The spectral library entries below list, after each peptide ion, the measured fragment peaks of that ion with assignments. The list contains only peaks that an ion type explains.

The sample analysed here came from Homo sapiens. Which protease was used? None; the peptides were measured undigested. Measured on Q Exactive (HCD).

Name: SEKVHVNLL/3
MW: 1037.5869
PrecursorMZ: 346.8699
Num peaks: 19
72.082 12 imm. V
84.045 2 imm. E-H2O
84.081 5 imm. K-NH3
86.097 100 imm. L/I
87.056 3 imm. N
102.055 2 imm. E
110.072 4 imm. H
132.102 23 y1
189.087 9 a2
214.119 2 int VN
217.082 6 b2
291.156 2 b5++
340.690 5 b6++
389.199 3 b7-NH3++
397.711 31 b7++
454.255 5 b8++
581.305 6 b5
680.375 2 b6
794.415 4 b7
Match probability: 99%

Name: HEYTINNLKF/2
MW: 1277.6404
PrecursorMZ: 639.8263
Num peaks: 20
102.055 21 imm. E
110.072 100 imm. H
120.081 58 imm. F
136.076 48 imm. Y
166.086 19 y1
239.114 25 a2
249.098 23 b2-H2O
267.109 74 b2
294.181 48 y2
436.698 15 b7++
531.221 19 b4
626.291 12 b5-H2O
630.827 38 precursor-H2O++
758.343 26 b6
872.389 49 b7
967.472 11 b8-H2O
968.450 12 b8-NH3
985.478 59 b8
1012.551 35 y8
1141.592 17 y9
Match probability: 99%

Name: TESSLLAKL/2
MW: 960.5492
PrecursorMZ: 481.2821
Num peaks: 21
74.061 15 a1
84.045 6 imm. E-H2O
84.081 13 imm. K-NH3
86.097 100 imm. L/I
102.055 6 imm. E
132.102 30 y1
189.087 5 int ES-CO
200.140 9 int AK
201.123 4 int SL
203.103 54 a2
217.082 5 int ES
231.097 40 b2
260.197 14 y2
270.144 3 int SSL-H2O
288.156 4 int SSL
331.233 10 y3
401.240 5 int SSLL
472.277 14 precursor-H2O++
557.404 4 y5
644.434 6 y6
731.466 45 y7
Match probability: 99%